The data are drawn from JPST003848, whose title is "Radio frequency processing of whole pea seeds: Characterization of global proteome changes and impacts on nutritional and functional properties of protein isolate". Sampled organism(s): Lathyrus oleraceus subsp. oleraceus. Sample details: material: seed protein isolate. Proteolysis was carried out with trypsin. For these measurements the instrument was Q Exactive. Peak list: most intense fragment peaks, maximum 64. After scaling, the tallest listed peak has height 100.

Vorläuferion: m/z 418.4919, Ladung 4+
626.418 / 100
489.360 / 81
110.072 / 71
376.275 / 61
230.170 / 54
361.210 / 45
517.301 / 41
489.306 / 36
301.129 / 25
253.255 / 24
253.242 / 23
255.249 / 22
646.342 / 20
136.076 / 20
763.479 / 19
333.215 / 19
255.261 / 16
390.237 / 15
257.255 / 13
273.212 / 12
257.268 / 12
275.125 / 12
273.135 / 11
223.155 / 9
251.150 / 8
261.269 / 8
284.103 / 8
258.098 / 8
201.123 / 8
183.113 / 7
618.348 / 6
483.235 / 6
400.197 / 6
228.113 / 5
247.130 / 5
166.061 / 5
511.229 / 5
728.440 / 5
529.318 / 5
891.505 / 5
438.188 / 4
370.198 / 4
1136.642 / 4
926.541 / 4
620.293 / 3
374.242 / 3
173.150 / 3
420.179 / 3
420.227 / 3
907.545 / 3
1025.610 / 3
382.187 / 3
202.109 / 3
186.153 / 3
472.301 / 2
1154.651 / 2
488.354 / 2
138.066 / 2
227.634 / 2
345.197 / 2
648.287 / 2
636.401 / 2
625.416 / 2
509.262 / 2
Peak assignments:
376.275 y1 +K(tmt)
489.360 y2 +L
626.418 y3 +H
763.479 y4 +H
926.541 y5 +Y
1025.610 y6 +V
1154.651 y7 +E
361.210 b1 +(tmt)-M
517.301 b3 +GV
646.342 b4 +E
1136.642 y7-H2O
333.215 a1
390.237 a2
489.306 a3
618.348 a4
223.155 int(HL-CO)
247.130 int(HH-CO)
251.150 int(HL)
273.135 int(YH-CO)
275.125 int(HH)
301.129 int(YH)
400.197 int(VYH)
438.188 int(YHH)
110.072 imm. H
136.076 imm. Y
230.170 intact tag
Likeliest peptide: (tmt)-MGVEVYHHLK(tmt)
Confidence in the match: 0.99
PTMs: a TMT 6/10/11-plex tag on the N-terminus and a TMT 6/10/11-plex tag on K10
Theoretical neutral mass: 1669.9380 Da
Share of listed intensity explained: 73%
Bond coverage: 8 of 9
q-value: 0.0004